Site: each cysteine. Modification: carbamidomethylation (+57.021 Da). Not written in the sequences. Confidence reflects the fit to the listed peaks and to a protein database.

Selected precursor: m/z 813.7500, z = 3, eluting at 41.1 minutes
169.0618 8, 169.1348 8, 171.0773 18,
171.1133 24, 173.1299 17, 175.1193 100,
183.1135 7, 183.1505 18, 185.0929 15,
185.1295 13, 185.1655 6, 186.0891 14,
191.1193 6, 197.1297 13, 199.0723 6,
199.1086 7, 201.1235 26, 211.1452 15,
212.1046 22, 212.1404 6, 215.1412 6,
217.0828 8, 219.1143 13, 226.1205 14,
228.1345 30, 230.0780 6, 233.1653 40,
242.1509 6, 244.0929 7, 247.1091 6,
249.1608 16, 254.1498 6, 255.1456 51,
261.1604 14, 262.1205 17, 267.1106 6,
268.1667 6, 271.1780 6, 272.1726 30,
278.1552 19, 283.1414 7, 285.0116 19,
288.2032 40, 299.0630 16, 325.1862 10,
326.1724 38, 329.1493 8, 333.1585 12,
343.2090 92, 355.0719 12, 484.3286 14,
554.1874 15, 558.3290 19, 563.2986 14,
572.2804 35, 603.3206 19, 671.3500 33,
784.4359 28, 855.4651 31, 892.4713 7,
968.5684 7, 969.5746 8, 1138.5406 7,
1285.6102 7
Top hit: GLVTTLHEGDDFGQLALVNDAPR selected as M+1
Estimated confidence: probable
Modifications: none
Formula: C106H168N30O36
Theoretical neutral mass: 2437.2238 Da
Bond coverage: 10 of 22
Taxon: Homo sapiens
Observed mass: 2438.228 Da (M+1 peak)
Fragment matches: 175.1193 y(1), 343.2090 y(3), 255.1456 y(2)-NH3, 572.2804 y(5), 671.3500 y(6), 855.4651 y(8), 272.1726 y(2), 784.4359 y(7), 171.1133 b(2), 333.1585 int(FGQ), 329.1493 int(VND), 1285.6102 b(12), 1138.5406 b(11)

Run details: Source organism: Homo sapiens. Experimental condition: material: urinary exosomes. Digestion protease: trypsin. Precursors were fragmented using HCD.